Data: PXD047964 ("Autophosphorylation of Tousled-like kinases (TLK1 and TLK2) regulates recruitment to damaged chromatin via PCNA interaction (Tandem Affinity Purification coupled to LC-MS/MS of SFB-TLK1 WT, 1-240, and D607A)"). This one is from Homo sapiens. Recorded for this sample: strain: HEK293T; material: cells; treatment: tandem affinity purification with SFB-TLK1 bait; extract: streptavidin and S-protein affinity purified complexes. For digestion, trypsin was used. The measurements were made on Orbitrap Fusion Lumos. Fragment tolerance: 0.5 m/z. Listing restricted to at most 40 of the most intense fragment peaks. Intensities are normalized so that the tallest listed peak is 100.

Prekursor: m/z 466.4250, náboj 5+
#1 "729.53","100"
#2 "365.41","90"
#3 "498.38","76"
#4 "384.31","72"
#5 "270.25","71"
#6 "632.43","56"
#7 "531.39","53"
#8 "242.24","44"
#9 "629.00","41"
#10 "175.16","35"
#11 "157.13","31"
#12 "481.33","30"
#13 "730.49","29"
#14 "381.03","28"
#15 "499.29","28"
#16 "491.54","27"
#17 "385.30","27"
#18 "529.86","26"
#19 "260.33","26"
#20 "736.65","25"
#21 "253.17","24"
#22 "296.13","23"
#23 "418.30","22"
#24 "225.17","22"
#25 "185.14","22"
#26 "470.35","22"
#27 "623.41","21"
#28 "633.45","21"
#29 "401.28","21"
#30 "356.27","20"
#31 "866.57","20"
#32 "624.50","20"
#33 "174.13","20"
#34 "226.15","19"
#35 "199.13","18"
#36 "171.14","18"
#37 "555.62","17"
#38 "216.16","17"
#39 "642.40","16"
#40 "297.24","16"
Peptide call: RINNEDN[Deamidated]SQFKDHPTLNER
Est. probability: 35%
Not ruled out: RIN[Deamidated]NEDNSQFKDHPTLNER [25%]; RINN[Deamidated]EDNSQFKDHPTLNER [20%]; RINNEDNSQ[Deamidated]FKDHPTLNER [15%]
Too few site-determining ions to place the modification firmly.
Protein: Serine/threonine-protein kinase tousled-like 1 (TLK1, Q9UKI8)
Position in protein: 437-455
Measured neutral mass: 2327.089 Da
Labelled peaks (first sequence):
m/z 157.13: y1-H2O
m/z 175.16: y1
m/z 242.24: a2
m/z 253.17: b2-NH3
m/z 270.25: b2
m/z 365.41: y6^2
m/z 384.31: b3
m/z 385.30: b3+i
m/z 401.28: y3-NH3
m/z 418.30: y3
m/z 470.35: a4
m/z 481.33: b4-NH3
m/z 491.54: y8^2 or y12^3
m/z 498.38: b4
m/z 499.29: b4+i
m/z 529.86: y13^3
m/z 531.39: y4
m/z 555.62: y9^2
m/z 629.00: y10^2
m/z 632.43: y5
m/z 633.45: y5+i
m/z 729.53: y6
m/z 730.49: y6+i
m/z 736.65: y12^2
m/z 866.57: y7